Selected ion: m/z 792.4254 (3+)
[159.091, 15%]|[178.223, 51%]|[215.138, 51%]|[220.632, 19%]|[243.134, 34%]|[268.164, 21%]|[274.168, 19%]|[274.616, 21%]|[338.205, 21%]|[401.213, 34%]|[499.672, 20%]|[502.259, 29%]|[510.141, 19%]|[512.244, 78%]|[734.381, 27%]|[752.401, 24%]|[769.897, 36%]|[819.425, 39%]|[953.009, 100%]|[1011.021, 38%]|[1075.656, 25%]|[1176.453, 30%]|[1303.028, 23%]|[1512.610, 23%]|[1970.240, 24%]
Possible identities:
- ELLDPAVVASTSAQLQHLTPER	very likely, 90%
Modified residues: none
Molecular formula: C103H171N29O35
Monoisotopic mass: 2374.2492 Da
Error: +2.2 ppm
Share of listed intensity explained: 51%
From protein: Lhr helicase/ probable uracil glycosylase (lhr, A0QT91)
Residues: 891-912
Measured neutral mass: 2374.254 Da
Residues the ladder does not order: E1-L2, L3-D4, P5-V7, S10-Q16, H17-L18, P20-R22
Fragment annotation: {"y18²⁺": 953.009, "a2": 215.138, "y15²⁺": 819.425, "y14²⁺": 769.897, "b2": 243.134, "y3": 401.213, "y4": 502.259, "y13²⁺": 734.381, "y6": 752.401, "b3-H2O": 338.205, "int PAV": 268.164}

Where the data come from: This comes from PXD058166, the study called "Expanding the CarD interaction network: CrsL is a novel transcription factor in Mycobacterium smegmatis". The analysed material came from Mycolicibacterium smegmatis. Anti-FLAG M2 resin immunoprecipitation from lysates, elution with 3x FLAG peptide, tryptic digestion; nanoLC on Acclaim PepMap100 50 cm column coupled to Orbitrap Fusion Lumos, label-free. The sample: material: cells; genotype: CarD-FLAG; treatment: anhydrotetracycline induction; dose: 1 ng/mL anhydrotetracycline; time: exponential phase (6 h); medium: Middlebrook 7H9 with 0.2% glycerol and 0.05% Tween 80; extract: anti-FLAG immunoprecipitation eluate. The digest was prepared with trypsin. MS instrument: Orbitrap Fusion Lumos | fragmentation: HCD.